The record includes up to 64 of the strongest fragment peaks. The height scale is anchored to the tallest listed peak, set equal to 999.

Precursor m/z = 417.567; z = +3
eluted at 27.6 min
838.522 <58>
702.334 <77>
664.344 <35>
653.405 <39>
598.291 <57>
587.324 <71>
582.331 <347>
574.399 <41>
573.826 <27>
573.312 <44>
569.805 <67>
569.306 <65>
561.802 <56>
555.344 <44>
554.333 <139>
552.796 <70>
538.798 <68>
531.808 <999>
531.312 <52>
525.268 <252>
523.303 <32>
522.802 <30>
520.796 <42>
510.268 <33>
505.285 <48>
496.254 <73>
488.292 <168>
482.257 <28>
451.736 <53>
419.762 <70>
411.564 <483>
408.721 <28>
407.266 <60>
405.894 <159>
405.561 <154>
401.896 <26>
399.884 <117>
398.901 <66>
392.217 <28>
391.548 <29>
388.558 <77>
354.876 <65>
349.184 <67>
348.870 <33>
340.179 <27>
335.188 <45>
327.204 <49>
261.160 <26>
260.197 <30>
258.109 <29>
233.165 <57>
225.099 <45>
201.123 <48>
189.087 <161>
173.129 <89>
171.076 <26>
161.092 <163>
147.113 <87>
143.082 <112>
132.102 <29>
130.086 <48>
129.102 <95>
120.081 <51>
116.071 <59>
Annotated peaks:
* 120.081 = F immonium
* 129.102 = y1-H2O
* 130.086 = y1-NH3
* 147.113 = y1
* 161.092 = a2
* 171.076 = b2-H2O
* 189.087 = b2
* 225.099 = internal-SH
* 233.165 = internal-FL-CO
* 258.109 = b3-H2O
* 260.197 = y2
* 261.160 = internal-FL
* 327.204 = y5++
* 340.179 = b7-H2O++
* 349.184 = b7++
* 354.876 = y9+++
* 388.558 = y10+++
* 407.266 = y3
* 411.564 = precursor-H2O+++
* 419.762 = y7++
* 488.292 = y8++
* 496.254 = b9++
* 522.802 = y9-H2O++
* 523.303 = y9-H2O++ isotope
* 531.808 = y9++
* 552.796 = b10++
* 554.333 = y4
* 582.331 = y10++
* 598.291 = b6
* 653.405 = y5
* 838.522 = y7
Plausible peptides: {"STSHGKVFFLK": "almost certain, 99%"}
Monoisotopic mass: 1249.6819 Da
Measured neutral mass: 1249.679 Da

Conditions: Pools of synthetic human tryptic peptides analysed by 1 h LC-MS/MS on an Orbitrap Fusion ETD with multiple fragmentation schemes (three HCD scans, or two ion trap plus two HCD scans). Recorded for this sample: run type: standard. Precursors were fragmented using HCD. Material: synthetic peptides.